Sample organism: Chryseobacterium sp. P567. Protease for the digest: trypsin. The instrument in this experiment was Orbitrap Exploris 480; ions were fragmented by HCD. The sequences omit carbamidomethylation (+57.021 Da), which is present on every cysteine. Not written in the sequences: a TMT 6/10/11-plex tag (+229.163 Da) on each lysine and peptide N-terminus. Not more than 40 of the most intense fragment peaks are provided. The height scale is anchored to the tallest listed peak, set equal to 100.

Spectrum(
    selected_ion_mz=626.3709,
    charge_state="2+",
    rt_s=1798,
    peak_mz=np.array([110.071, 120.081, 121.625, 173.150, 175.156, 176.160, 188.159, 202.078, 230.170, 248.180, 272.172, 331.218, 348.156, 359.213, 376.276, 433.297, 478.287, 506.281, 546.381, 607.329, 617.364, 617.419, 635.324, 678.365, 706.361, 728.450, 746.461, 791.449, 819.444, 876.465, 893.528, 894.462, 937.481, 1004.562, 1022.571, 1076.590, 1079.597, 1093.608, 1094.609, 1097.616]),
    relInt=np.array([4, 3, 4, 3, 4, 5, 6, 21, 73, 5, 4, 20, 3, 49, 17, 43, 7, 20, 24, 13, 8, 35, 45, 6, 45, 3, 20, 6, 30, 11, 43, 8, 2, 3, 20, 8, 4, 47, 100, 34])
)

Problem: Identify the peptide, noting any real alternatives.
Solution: EFEALGK
Confidence: very high

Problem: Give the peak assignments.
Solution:
- immonium F, 120.08
- intact tag, 230.17
- a1, 331.22
- internal FEA, 348.16
- b1, 359.21
- y1, 376.28
- y2, 433.30
- a2, 478.29
- b2, 506.28
- y3, 546.38
- a3, 607.33
- precursor-H2O++, 617.36
- y4, 617.42
- b3, 635.32
- a4, 678.37
- b4, 706.36
- y5-H2O, 728.45
- y5, 746.46
- a5, 791.45
- b5, 819.44
- b6, 876.47
- y6, 893.53

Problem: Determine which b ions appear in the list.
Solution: b1, b2, b3, b4, b5 and b6.

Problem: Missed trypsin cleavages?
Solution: No.

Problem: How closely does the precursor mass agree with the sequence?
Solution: The error is -0.3 ppm, given a calculated m/z of 626.3711.

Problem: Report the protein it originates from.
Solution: CT398-like coiled coil hairpin domain-containing protein (EG352_21950, A0A1Z3VYE5, Chryseobacterium indologenes), residues 97 to 103; number of other genes with the same peptide: 3.